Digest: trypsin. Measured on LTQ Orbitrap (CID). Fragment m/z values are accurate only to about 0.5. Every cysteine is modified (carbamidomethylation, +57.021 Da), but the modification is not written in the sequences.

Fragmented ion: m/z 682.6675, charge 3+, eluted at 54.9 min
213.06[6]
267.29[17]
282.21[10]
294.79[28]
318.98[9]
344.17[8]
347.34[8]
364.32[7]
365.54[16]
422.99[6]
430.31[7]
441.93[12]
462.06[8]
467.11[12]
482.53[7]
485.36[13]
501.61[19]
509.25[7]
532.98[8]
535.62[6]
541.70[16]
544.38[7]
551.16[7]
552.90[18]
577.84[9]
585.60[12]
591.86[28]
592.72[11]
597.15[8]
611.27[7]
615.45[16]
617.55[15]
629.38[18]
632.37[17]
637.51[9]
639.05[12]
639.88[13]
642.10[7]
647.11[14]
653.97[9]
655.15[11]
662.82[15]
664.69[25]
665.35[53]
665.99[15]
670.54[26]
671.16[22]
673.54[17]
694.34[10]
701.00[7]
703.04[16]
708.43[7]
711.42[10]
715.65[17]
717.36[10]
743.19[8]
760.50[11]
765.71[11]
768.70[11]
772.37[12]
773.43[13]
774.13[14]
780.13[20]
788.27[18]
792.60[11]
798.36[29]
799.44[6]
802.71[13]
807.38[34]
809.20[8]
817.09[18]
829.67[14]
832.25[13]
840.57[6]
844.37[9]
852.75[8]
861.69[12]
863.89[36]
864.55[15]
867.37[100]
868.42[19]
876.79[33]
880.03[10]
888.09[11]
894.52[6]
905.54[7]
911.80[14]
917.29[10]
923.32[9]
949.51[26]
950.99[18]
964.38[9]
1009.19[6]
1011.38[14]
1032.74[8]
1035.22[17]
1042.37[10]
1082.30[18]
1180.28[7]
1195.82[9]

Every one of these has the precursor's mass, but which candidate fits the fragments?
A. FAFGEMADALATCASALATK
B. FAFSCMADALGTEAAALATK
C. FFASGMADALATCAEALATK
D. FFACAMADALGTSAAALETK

Answer: C
The counts of b and y ions that match are 6 for A, 6 for B, 14 for C and 9 for D.

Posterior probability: 0.99
Peak labels: 318.98 is y(3) | 632.37 is y(6) | 964.38 is y(9) | 482.53 is y(9)++ | 1035.22 is y(10) | 768.70 is y(15)++ | 876.79 is y(18)++ | 1011.38 is b(10) | 1082.30 is b(11) | 541.70 is b(11)++ | 772.37 is b(15)++ | 807.38 is b(16)++ | 864.55 is b(17)++ | 509.25 is y(10)-H2O++ | 867.37 is y(18)-H2O++ | 809.20 is b(8)-H2O | 703.04 is y(7) or y(14)++